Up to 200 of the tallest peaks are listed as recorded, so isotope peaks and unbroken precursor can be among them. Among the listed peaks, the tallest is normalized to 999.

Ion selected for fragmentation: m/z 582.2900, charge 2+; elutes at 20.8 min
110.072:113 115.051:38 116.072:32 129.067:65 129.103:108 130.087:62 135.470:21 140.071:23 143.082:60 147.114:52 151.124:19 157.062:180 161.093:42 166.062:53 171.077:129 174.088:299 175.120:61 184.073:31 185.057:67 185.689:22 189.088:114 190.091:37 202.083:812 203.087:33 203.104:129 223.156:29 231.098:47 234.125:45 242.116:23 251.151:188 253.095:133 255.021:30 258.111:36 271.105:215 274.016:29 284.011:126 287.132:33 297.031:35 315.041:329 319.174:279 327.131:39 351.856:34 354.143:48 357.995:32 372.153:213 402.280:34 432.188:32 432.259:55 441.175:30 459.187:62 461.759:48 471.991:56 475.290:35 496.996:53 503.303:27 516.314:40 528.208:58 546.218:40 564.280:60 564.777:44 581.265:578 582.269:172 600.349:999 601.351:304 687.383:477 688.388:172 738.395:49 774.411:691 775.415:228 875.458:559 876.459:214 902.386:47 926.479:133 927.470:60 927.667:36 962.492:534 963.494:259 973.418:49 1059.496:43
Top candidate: NSSTSSPALGSR
How sure: high, 99%
Error: +6.5 ppm | Share of listed intensity explained: 64% | Bonds covered: 8 of 11 | Protein match: ATPase PAAT (PAAT, Q9H8K7) | Residues: 172-183 | Taxon: Homo sapiens
Ion assignments:
175.120 y_1 +R
319.174 y_3 +GS
432.259 y_4 +L
600.349 y_6 +PA
687.383 y_7 +S
774.411 y_8 +S
875.458 y_9 +T
962.492 y_10 +S
202.083 b_2 +NS
184.073 b_2-H2O
185.057 b_2-NH3
271.105 b_3-H2O
372.153 b_4-H2O
459.187 b_5-H2O
546.218 b_6-H2O
174.088 a_2
161.093 internal-ST-CO
171.077 internal-ST-H2O
189.088 internal-ST
190.091 internal-ST iso1
203.087 b_2 iso1
601.351 y_6 iso1
688.388 y_7 iso1
775.415 y_8 iso1
876.459 y_9 iso1
963.494 y_10 iso1

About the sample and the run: The origin of the sample is Homo sapiens. Fragmentation was carried out by HCD.